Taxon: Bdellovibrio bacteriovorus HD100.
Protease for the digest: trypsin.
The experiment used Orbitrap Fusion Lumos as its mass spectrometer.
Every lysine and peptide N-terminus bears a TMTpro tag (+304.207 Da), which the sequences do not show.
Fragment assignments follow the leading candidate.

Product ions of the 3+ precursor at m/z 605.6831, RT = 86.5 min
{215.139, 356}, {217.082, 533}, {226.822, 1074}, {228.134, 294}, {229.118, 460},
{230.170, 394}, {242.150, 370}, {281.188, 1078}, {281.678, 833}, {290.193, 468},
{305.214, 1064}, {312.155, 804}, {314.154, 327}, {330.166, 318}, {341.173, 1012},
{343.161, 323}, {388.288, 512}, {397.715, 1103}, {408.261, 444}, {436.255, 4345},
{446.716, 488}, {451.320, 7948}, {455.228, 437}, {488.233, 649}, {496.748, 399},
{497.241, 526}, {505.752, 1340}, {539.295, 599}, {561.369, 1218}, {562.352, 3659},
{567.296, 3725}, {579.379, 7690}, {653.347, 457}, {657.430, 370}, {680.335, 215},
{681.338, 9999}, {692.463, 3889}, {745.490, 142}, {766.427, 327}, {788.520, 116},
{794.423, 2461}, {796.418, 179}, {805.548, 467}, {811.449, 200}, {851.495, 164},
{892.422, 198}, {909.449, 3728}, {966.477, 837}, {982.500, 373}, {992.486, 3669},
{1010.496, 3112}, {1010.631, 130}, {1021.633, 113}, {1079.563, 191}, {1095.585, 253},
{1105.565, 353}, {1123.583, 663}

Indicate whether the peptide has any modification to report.
Negative.

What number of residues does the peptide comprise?
It contains 10 residues.

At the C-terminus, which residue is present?
Residue: lysine (K).

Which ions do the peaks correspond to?
451.320 y1 +K, 579.379 y2 +Q, 290.193 y2++, 692.463 y3 +L, 805.548 y4 +L, 436.255 b1 +M, 567.296 b2 +M, 681.338 b3 +N, 794.423 b4 +L, 909.449 b5 +D, 1010.496 b6 +T, 1123.583 b7 +L, 561.369 y2-H2O, 562.352 y2-NH3, 281.678 y2-NH3++, 788.520 y4-NH3, 892.422 b5-NH3, 992.486 b6-H2O, 1105.565 b7-H2O, 408.261 a1, 653.347 a3, 766.427 a4, 982.500 a6, 1095.585 a7, 215.139 internal TL, 217.082 internal DT, 228.134 internal NL, 229.118 internal LD, 242.150 internal LQ, 312.155 internal LDT-H2O, 330.166 internal LDT, 343.161 internal NLD, 305.214 cleaved tag

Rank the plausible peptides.
1) MMNLDTLLQK 99%

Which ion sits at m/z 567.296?
At m/z 567.296: b2, corresponding to the first 2 residues (MM), charge 1+.

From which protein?
2-oxoadipate dioxygenase/decarboxylase (Bd2420, Q6MKH3), residues 1 to 10.

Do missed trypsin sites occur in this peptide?
No missed sites.